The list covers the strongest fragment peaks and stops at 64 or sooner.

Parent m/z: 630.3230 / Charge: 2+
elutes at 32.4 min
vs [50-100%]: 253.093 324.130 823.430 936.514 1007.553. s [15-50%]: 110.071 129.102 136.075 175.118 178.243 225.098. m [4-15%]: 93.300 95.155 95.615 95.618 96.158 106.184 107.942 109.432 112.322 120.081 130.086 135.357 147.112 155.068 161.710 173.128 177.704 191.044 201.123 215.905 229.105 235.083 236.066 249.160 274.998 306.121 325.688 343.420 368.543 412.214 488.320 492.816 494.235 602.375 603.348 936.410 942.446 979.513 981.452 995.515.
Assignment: DHALGYDVITR
Confidence in the match: 99%
Molecular formula: C55H86N16O18 | Precursor neutral mass: 1258.631 Da | Order not fixed by the main ion series: D1-H2, V8-T10
Fragment annotation:
110.071 H immonium
136.075 Y immonium
175.118 y1
225.098 a2
235.083 b2-H2O
253.093 b2
306.121 b3-H2O
324.130 b3
412.214 y7++
488.320 y4
494.235 b5
603.348 y5
823.430 y7
936.514 y8
1007.553 y9

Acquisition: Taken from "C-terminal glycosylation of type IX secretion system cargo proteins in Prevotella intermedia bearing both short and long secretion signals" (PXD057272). Species sampled: Prevotella intermedia ATCC 25611 = DSM 20706. Conditions of this sample: strain: ATCC 25611; medium: brain-heart infusion and tryptic soy broth with hemin, vitamin K and cysteine; time: 24 h growth. The sample was digested using trypsin. Mass spectrometer used: Orbitrap Fusion Lumos.